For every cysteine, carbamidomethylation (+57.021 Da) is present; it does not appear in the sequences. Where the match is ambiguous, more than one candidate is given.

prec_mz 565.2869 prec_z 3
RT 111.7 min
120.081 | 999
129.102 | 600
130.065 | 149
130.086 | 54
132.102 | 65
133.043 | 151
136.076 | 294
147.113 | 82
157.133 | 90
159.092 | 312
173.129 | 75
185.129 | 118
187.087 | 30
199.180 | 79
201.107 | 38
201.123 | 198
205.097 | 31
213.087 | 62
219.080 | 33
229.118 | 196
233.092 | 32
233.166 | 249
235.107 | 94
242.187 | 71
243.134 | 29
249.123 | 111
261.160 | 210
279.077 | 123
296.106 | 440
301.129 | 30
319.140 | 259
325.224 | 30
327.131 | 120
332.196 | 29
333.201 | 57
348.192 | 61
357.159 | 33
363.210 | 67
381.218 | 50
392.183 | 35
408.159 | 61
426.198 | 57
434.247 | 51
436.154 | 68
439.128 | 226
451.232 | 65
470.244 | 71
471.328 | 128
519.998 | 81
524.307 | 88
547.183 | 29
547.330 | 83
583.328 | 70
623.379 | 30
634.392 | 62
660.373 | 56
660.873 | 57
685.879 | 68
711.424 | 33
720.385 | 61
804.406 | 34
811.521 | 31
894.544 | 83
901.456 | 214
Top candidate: CYDLLKPMGALIHY
P(correct): 0.70
Peak labels: 319.140 [y2 +HY], 804.406 [y7], 901.456 [y8 +P], 451.232 [y8^2+], 685.879 [y12^2+], 439.128 [b3 +CYD], 301.129 [y2-H2O], 133.043 [a1], 296.106 [a2], 357.159 [internal PMGA], 392.183 [internal YDL], 470.244 [internal PMGAL], 583.328 [internal PMGALI], 136.076 [immonium Y]

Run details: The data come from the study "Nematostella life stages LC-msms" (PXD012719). The sample derives from Nematostella vectensis. Proteins were proteolysed with trypsin. The measurements used Q Exactive as the mass spectrometer and HCD for fragmentation.